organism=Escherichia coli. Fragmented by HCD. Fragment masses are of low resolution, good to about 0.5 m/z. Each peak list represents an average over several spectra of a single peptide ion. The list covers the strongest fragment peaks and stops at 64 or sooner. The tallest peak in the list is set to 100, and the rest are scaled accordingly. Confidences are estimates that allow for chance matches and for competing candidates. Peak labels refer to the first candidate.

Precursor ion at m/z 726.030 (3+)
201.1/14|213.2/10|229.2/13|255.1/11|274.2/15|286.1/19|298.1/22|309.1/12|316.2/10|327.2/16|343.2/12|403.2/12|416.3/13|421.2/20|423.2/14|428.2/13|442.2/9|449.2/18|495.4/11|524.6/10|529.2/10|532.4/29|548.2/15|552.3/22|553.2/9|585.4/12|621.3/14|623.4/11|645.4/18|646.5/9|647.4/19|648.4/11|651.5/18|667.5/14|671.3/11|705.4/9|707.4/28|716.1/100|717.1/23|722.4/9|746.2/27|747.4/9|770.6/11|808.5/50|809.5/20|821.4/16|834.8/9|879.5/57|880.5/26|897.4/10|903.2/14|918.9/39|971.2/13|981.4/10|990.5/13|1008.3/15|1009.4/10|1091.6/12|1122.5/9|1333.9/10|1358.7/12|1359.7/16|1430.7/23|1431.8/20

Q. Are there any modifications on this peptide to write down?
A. None to report.

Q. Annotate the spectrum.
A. y2 = 274.2 | b3 = 298.1 | y3 = 403.2 | y4 = 532.4 | y5 = 645.4 | y5 13C = 646.5 | y11(2+) = 667.5 | y12(2+) = 716.1 | b7 = 746.2 | y6 = 808.5 | y6 13C = 809.5 | y7 = 879.5 | y7 13C = 880.5 | y8-18 = 990.5 | y8 = 1008.3 | y8 13C = 1009.4 | y9 = 1122.5 | y12 = 1430.7 | y12 13C = 1431.8

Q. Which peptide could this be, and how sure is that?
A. VVVPMGYPPNNEAYIEEVR, probability 99%

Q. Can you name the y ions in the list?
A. y2, y3, y4, y5, y6, y7, y8, y9, y11 and y12.

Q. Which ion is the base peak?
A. The ion y12(2+) accounts for m/z 716.1: the last 12 residues (PPNNEAYIEEVR), charge 2+.

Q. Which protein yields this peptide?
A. TDP-N-acetylfucosamine:lipid II N-acetylfucosaminyltransferase (wecF, P56258), residues 215 to 233.